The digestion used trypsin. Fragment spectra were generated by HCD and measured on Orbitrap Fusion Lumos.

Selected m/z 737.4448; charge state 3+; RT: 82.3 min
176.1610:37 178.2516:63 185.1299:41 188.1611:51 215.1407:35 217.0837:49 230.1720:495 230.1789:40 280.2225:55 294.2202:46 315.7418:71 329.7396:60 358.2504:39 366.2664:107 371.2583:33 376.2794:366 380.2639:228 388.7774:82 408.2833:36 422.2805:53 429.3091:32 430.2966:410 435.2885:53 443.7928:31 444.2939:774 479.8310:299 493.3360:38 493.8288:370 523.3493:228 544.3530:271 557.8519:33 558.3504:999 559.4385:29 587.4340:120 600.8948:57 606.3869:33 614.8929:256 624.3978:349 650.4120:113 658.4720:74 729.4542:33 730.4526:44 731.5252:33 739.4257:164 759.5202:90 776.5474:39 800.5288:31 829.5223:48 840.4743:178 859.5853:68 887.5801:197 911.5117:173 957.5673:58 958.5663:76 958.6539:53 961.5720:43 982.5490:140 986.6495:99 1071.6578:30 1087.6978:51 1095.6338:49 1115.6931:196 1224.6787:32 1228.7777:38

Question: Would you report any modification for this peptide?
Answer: Yes. Mods: a TMT 6/10/11-plex tag on the N-terminus, a TMT 6/10/11-plex tag on K1 and a TMT 6/10/11-plex tag on K14.

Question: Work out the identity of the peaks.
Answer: 185.13 int. LA, 217.08 int. TD, 230.17 tag ion, 294.22 b1^2, 329.74 b2^2, 371.26 b3-H2O^2, 376.28 y1, 380.26 b3^2, 435.29 b4-H2O^2, 444.29 b4^2, 493.83 b5^2, 523.35 y2, 558.35 b6^2, 559.44 a1, 587.43 b1, 606.39 y3-H2O, 614.89 b7^2, 624.40 y3, 650.41 b8^2, 658.47 b2, 731.53 a3, 739.43 y4, 759.52 b3, 840.47 y5, 859.59 a4, 887.58 b4, 911.51 y6, 958.65 a5, 982.55 y7, 986.65 b5, 1087.70 a6, 1095.63 y8, 1115.69 b6, 1224.68 y9, 1228.78 b7

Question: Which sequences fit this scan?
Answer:
  (+229.16)-K(+229.16)ATQVELAATDTFK(+229.16)	0.99

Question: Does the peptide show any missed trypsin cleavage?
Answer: 1, namely after K1.

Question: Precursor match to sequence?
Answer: Calc. m/z 737.4382, error +9.0 ppm.